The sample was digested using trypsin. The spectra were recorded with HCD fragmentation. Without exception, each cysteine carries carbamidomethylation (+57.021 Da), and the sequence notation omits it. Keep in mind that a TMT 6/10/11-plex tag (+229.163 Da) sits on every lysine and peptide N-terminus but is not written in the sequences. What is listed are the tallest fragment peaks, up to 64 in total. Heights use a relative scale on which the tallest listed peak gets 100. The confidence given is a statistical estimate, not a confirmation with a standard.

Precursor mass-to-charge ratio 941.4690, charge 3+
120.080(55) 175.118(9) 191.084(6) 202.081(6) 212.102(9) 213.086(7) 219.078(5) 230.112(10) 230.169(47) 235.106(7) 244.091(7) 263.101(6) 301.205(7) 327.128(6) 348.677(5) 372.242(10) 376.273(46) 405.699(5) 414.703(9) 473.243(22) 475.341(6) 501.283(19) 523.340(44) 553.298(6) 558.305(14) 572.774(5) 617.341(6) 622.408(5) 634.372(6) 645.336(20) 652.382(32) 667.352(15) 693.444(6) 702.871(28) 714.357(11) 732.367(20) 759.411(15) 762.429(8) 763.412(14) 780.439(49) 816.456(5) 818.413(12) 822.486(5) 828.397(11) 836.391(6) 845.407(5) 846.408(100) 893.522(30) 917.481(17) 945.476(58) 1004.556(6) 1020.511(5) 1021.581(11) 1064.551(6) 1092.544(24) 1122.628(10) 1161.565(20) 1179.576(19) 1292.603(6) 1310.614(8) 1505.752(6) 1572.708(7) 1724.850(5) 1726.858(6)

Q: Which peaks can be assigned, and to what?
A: y1 +K (376.27) | y2 +F (523.34) | y3 +E (652.38) | y4 +Q (780.44) | y5 +I (893.52) | y6 +Q (1021.58) | y7 +T (1122.63) | y18^2+ (1161.57) | b1 +A (301.21) | b2 +A (372.24) | b3 +E (501.28) | b4 +G (558.31) | b5 +S (645.34) | b6 +S (732.37) | b7 +N (846.41) | b8 +V (945.48) | b9 +F (1092.54) | b10 +S (1179.58) | b11 +M (1310.61) | b13 +FD (1572.71) | y3-18 (634.37) | y4-18 (762.43) | y4-17 (763.41) | y6-17 (1004.56) | b6-18 (714.36) | b7-18 (828.40) | b11-18 (1292.60) | a5 (617.34) | a7 (818.41) | a8 (917.48) | a9 (1064.55) | int SM-28 (191.08) | int SN (202.08) | int QT-18 (212.10) | int SM (219.08) | int QT (230.11) | int FS (235.11) | int DQ (244.09) | int FD (263.10) | immonium F (120.08) | whole tag (230.17)

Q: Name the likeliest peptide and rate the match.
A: AAEGSSNVFSMFDQTQIQEFK (confidence 99%)